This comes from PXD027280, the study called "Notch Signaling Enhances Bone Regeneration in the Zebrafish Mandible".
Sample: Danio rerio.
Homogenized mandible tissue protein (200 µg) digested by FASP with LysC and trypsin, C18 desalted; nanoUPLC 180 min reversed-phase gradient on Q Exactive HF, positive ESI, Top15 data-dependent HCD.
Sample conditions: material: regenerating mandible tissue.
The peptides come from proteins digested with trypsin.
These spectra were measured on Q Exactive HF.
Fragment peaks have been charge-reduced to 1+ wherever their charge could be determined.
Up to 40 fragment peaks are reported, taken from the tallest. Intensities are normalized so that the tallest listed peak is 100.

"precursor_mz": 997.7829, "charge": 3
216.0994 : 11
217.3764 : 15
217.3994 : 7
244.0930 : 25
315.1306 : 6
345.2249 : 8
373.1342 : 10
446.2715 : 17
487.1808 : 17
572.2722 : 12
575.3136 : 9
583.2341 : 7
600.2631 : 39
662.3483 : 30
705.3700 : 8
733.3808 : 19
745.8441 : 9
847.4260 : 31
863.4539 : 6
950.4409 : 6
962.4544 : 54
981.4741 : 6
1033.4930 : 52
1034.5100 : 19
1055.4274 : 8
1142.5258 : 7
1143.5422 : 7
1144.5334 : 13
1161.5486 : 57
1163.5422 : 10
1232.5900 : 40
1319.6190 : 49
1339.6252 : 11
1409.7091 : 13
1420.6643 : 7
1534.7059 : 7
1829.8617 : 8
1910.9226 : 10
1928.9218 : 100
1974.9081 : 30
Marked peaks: 345.2249 = y3 +GLR, 446.2715 = y4 +T, 575.3136 = y5 +E, 662.3483 = y6 +S, 733.3808 = y7 +A, 847.4260 = y8 +N, 962.4544 = y9 +D, 1033.4930 = y10 +A, 1161.5486 = y11 +Q, 1232.5900 = y12 +A, 1319.6190 = y13 +S, 1420.6643 = y14 +T, 1534.7059 = y15 +N, 244.0930 = b2 +DQ, 373.1342 = b3 +E, 487.1808 = b4 +N, 600.2631 = b5 +I, 1142.5258 = b10, 1143.5422 = y11-H2O, 1144.5334 = y11-NH3, 572.2722 = y11-H2O++, 583.2341 = b5-NH3, 216.0994 = a2, 315.1306 = internal AEN
Proposed peptide: DQENIQDSLVDAENTSAQADNASETGLR (confidence 99%)
Formula: C118H191N37O54
Intensity explained: 67%
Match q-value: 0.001
From protein: Scaffold attachment factor B1 isoform X1 (safb, A0AC58IDS4)
Position in protein: 325-352
Precursor neutral mass: 2990.327 Da
Order not shown by the fragments: D1-Q2, Q6-V10, D11-E13, G26-R28